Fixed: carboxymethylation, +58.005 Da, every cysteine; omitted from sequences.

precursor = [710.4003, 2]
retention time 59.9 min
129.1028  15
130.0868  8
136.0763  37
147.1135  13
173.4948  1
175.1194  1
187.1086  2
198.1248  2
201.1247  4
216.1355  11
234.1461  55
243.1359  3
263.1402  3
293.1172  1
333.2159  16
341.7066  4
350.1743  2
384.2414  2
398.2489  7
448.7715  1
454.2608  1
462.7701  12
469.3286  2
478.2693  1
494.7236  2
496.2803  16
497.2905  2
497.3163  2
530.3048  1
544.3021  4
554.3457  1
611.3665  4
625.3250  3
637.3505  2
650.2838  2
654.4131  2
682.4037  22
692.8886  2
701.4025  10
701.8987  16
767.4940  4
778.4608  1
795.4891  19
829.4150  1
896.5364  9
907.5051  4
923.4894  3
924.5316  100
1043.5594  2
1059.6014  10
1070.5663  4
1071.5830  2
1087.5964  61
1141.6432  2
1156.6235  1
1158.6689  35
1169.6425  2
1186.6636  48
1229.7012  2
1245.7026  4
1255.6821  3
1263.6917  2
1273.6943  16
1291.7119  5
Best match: RINIGGALEYVSK (99%)
Modifications: none | Formula: C63H106N18O19 | Calculated monoisotopic mass: 1418.7882 Da | Explained intensity: 94% | Backbone bonds with an ion: 11 of 12 | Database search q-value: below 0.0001 | Neutral mass: 1418.786 Da | Residues the ladder does not order: I2-N3
Peak identities:
129.1028  15 <y1-H2O>
130.0868  8 <y1-NH3>
136.0763  37 <imm. Y>
147.1135  13 <y1>
173.4948  1 <?>
175.1194  1 <?>
187.1086  2 <int(VS)>
198.1248  2 <?>
201.1247  4 <?>
216.1355  11 <y2-H2O>
234.1461  55 <y2>
243.1359  3 <int(LE)>
263.1402  3 <int(YV)>
293.1172  1 <int(EY)>
333.2159  16 <y3>
341.7066  4 <b7^2+>
350.1743  2 <int(YVS)>
384.2414  2 <b3>
398.2489  7 <b8^2+>
448.7715  1 <?>
454.2608  1 <b9-NH3^2+>
462.7701  12 <b9^2+>
469.3286  2 <?>
478.2693  1 <y4-H2O>
494.7236  2 <?>
496.2803  16 <y4>
497.2905  2 <?>
497.3163  2 <?>
530.3048  1 <?>
544.3021  4 <b10^2+>
554.3457  1 <b5>
611.3665  4 <b6>
625.3250  3 <y5>
637.3505  2 <b12^2+>
650.2838  2 <?>
654.4131  2 <a7>
682.4037  22 <b7>
692.8886  2 <?>
701.4025  10 <parent-H2O^2+>
701.8987  16 <parent-NH3^2+>
767.4940  4 <a8>
778.4608  1 <b8-NH3>
795.4891  19 <b8>
829.4150  1 <?>
896.5364  9 <a9>
907.5051  4 <b9-NH3>
923.4894  3 <y9>
924.5316  100 <b9>
1043.5594  2 <?>
1059.6014  10 <a10>
1070.5663  4 <b10-NH3>
1071.5830  2 <?>
1087.5964  61 <b10>
1141.6432  2 <?>
1156.6235  1 <?>
1158.6689  35 <a11>
1169.6425  2 <b11-NH3>
1186.6636  48 <b11>
1229.7012  2 <?>
1245.7026  4 <y12-H2O>
1255.6821  3 <b12-H2O>
1263.6917  2 <y12>
1273.6943  16 <b12>
1291.7119  5 <?>

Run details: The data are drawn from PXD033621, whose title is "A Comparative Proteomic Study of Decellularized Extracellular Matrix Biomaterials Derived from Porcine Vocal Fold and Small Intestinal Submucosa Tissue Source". Sample source (organism): Sus scrofa. Sample conditions: material: vocal fold; treatment: decellularized. The peptides result from digestion with trypsin. The mass spectrometer used for acquisition was Orbitrap Fusion.